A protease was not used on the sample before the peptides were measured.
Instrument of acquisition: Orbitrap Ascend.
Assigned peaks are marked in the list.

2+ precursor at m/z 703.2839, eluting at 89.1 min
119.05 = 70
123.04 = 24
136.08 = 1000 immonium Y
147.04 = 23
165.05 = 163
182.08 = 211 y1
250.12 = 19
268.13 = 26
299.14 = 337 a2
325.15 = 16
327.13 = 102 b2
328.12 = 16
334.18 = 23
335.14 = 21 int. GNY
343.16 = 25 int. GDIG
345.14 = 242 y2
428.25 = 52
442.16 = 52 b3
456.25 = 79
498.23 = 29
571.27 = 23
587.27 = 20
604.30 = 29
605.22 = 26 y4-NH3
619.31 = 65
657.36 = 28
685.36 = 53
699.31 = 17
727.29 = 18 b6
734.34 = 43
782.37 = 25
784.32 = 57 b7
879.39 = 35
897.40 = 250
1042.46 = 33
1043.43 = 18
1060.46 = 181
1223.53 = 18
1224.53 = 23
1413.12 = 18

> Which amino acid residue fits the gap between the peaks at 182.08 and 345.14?
The peaks are 163.06 apart, matching tyrosine (Y) with residue mass 163.06.

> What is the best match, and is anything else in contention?
YYDGDIGNYYY
Estimated confidence: high
Also possible: none close